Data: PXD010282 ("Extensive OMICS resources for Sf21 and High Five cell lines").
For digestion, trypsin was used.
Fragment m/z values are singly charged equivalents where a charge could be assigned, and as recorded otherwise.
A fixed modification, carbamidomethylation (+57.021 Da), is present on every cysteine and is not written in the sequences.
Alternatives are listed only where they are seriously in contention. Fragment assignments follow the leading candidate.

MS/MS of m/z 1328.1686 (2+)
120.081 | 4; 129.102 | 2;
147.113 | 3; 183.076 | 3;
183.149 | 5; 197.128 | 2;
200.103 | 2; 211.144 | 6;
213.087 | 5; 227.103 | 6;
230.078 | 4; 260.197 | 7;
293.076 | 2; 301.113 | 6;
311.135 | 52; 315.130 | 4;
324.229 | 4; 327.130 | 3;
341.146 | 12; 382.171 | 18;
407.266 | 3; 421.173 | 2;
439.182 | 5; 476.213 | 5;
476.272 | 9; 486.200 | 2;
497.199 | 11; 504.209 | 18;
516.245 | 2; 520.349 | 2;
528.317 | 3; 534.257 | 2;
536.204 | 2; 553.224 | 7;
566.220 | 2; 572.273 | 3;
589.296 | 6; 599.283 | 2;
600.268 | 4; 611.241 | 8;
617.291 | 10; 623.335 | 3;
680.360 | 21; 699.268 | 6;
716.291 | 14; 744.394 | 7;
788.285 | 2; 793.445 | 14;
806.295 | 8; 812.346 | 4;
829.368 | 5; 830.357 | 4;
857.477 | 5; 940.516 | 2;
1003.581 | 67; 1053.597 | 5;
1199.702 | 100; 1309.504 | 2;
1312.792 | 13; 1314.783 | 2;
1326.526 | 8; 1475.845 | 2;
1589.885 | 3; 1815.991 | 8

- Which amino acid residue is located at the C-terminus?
  K, that is, lysine.

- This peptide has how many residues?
  24 residues in total.

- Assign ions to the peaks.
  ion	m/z
y11	1199.702
y9	1003.581
b3-17	311.135
y6	680.360
int(PENY)	504.209
b4-17	382.171
int(PDPENY)	716.291
y7	793.445
y12	1312.792
int(PEN)	341.146
b5-17	497.199
int(PENYI)	617.291
y4	476.272
y16	1815.991
b6-17	611.241
b12-17	1326.526
int(PDPEN)	553.224
y2	260.197
int(IP)	211.144
int(ADN)	301.113
int(PE)	227.103
int(PDPE)	439.182
int(PD)	213.087
int(IP-28)	183.149
int(DN)	230.078
int(PII)	324.229
imm F	120.081
int(QAD)	315.130
int(IPVP)	407.266
int(DNP)	327.130
y1	147.113
b2-17	183.076
int(PIIGF)	528.317
y5	623.335
y14	1589.885
int(PV)	197.128
b2	200.103
y13	1475.845
y1-18	129.102
int(GFSE)	421.173
int(PVPII)	520.349

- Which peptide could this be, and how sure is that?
  QAQADNPDPENYIPVPIIGFSEIK, probability 0.99

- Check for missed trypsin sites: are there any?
  None were missed.